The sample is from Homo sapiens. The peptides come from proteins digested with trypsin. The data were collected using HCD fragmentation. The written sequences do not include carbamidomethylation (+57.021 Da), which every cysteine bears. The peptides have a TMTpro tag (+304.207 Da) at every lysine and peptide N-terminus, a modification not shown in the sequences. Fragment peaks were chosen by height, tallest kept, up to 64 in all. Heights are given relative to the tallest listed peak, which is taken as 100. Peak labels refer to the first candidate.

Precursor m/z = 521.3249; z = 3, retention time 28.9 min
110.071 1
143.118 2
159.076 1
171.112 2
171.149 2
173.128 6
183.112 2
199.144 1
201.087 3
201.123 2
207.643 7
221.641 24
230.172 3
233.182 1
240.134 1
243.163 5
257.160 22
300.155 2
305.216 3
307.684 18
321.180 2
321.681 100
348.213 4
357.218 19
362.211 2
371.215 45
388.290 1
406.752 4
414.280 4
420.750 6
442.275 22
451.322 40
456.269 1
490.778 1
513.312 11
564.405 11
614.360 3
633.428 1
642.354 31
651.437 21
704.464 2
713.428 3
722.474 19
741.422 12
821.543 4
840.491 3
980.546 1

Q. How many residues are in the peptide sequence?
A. It contains 9 residues.

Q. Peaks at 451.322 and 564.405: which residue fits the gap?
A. The interval measures 113.083 and matches leucine or isoleucine (L/I), residue mass 113.084.

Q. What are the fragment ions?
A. 110.07 immonium H, 143.12 internal VA-CO, 159.08 internal AS, 171.11 internal VA, 171.15 internal VV-CO, 173.13 internal SI-CO, 183.11 internal SI-H2O, 199.14 internal VV, 201.09 internal AE, 201.12 internal SI, 221.64 b1 2+, 257.16 b2 2+, 300.16 internal AEV, 305.22 cleaved tag, 321.68 b3 2+, 362.21 b4-H2O 2+, 371.22 b4 2+, 414.28 a1, 420.75 b5 2+, 442.28 b1, 451.32 y1, 456.27 b6 2+, 490.78 b7-H2O 2+, 513.31 b2, 564.41 y2, 614.36 a3, 633.43 y3-H2O, 642.35 b3, 651.44 y3, 704.46 y4-H2O, 713.43 a4, 722.47 y4, 741.42 b4, 821.54 y5, 840.49 b5, 980.55 b7-H2O

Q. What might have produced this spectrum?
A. HAEVVASIK
Conf.: 99%